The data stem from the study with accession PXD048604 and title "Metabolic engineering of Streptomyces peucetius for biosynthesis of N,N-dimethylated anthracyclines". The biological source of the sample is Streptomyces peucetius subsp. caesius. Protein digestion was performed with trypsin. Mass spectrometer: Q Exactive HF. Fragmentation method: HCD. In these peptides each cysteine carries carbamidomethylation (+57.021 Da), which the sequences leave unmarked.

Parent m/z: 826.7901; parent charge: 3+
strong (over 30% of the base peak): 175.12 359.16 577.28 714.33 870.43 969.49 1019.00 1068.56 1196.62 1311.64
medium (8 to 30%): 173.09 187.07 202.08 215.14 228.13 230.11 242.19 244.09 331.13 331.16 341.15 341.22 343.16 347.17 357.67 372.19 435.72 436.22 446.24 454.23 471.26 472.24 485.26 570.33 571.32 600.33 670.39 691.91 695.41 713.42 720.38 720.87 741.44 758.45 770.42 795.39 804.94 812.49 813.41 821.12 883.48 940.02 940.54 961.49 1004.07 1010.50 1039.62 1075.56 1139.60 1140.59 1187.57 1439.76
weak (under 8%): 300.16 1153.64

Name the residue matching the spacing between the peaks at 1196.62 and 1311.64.
A gap of 115.02 fits aspartate (D), residue mass 115.03.

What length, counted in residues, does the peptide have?
It has 24 residues.

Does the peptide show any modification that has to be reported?
Negative.

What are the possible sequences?
TAGEIKLVQVKDGAVVGVHMVGDR - 0.99

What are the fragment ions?
  870.43 y8
  969.49 y9
  175.12 y1
  359.16 b4
  714.33 y6
  1311.64 y13
  1196.62 y12
  1068.56 y10
  577.28 y5
  812.49 b8
  940.54 b9
  713.42 b7
  1039.62 b10
  471.26 internal QVKD
  472.24 b5
  173.09 b2
  230.11 b3
  446.24 y4
  228.13 internal VQ
  187.07 internal GE
  357.67 y6++
  347.17 y3
  454.23 b5-H2O
  813.41 y7
  1004.07 y19++
  720.87 y14++ M+1
  244.09 internal DGA
  695.41 b7-H2O
  341.15 b4-H2O
  242.19 internal IK
  1139.60 y11
  821.12 p-NH3+++
  1439.76 y14
  720.38 y14++
  670.39 b13++
  436.22 y8++ M+1
  883.48 y17++
  485.26 y9++
  435.72 y8++
  331.16 a4
  341.22 internal LVQ
  372.19 internal KDGA
  343.16 internal DGAV
  795.39 y7-H2O
  600.33 b6
  940.02 y18++
  1153.64 y22++
  300.16 internal GEI

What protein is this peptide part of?
Dihydrolipoyl dehydrogenase (lpdA, A0ABY6I409), residues 388 to 411.

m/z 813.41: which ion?
The identity of the m/z 813.41 peak is y7: the last 7 residues (VHMVGDR), charge 1+.

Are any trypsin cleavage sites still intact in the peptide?
Yes, 2; the enzyme did not cut after K6 and K11.

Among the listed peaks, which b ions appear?
b2, b3, b4, b5, b6, b7, b8, b9, b10 and b13.